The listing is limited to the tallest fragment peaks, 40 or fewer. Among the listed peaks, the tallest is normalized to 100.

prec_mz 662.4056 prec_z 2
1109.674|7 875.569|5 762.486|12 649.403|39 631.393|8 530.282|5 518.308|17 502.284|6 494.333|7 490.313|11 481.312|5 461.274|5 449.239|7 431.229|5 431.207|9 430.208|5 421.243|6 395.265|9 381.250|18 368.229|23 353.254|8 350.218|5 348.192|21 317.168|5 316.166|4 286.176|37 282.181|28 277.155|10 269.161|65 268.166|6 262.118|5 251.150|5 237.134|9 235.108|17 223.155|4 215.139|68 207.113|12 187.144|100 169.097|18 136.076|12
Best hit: TLAYLLPAIVHI, probability 0.99
Modified residues: none | Formula: C65H106N14O15 | Precursor mass error: +0.3 ppm | Share of listed intensity explained: 88% | Cleavages seen: 8 of 11 | Protein match: Probable ATP-dependent RNA helicase DDX17 (DDX17, Q92841) | Organism: Homo sapiens | Observed mass: 1322.797 Da
Annotation: 269.161 y2, 368.229 y3, 481.312 y4, 649.403 y6, 762.486 y7, 875.569 y8, 1109.674 y10, 215.139 b2, 286.176 b3, 449.239 b4, 251.150 y2-H2O, 350.218 y3-H2O, 268.166 b3-H2O, 431.229 b4-H2O, 187.144 a2, 421.243 a4, 169.097 int PA, 207.113 int AY-CO, 235.108 int AY, 237.134 int VH, 277.155 int YL, 282.181 int LPA, 348.192 int LAY, 381.250 int PAIV, 395.265 int LLPA, 461.274 int LAYL, 518.308 int PAIVH, 136.076 imm. Y

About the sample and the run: Sample organism: Homo sapiens. Recorded for this sample: clinical group: histologically normal; time: adult; material: monocytes; extract: basic reversed-phase peptide fractionation; method: basic reversed-phase fractionation, LTQ Orbitrap Elite; fraction: 07. How were the ions fragmented? By HCD.